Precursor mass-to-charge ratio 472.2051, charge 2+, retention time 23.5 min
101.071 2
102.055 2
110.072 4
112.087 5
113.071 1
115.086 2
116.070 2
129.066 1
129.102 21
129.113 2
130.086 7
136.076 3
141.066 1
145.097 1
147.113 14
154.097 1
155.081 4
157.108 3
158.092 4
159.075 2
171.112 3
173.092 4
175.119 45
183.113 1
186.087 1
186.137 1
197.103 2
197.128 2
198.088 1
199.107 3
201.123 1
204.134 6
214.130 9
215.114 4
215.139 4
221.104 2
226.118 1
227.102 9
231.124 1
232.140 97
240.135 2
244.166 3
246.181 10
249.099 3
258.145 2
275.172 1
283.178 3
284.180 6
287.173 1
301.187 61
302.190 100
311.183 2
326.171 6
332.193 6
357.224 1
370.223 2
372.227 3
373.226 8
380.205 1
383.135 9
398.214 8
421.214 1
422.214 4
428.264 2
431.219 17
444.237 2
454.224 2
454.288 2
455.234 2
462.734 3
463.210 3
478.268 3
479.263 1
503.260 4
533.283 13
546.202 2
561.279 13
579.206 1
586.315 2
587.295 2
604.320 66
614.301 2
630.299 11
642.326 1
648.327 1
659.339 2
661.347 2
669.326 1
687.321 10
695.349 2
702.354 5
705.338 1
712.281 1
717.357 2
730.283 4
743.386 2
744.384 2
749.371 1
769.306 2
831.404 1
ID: RGPSYC[Trioxidation]GR [probable]
Source protein: Dysferlin (Dysf, Q9ESD7)
Taxon: Mus musculus
Neutral mass: 942.396 Da
Stretches of unproven order: R1-G2
Assignments: {"imm R-NH3": 112.087, "a1": 129.113, "imm Y": 136.076, "y1-H2O": 157.108, "y1-NH3": 158.092, "y1": 175.119, "a2": 186.137, "b2-NH3": 197.103, "b2": 214.130, "y2-NH3": 215.114, "y2": 232.140, "b3": 311.183, "a4": 370.223, "b4-H2O": 380.205, "y3": 383.135, "b4": 398.214, "a5": 533.283, "y4": 546.202, "b5": 561.279, "y6": 730.283}

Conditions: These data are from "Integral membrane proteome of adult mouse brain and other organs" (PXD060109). Taxonomy: Mus musculus. Digested with trypsin.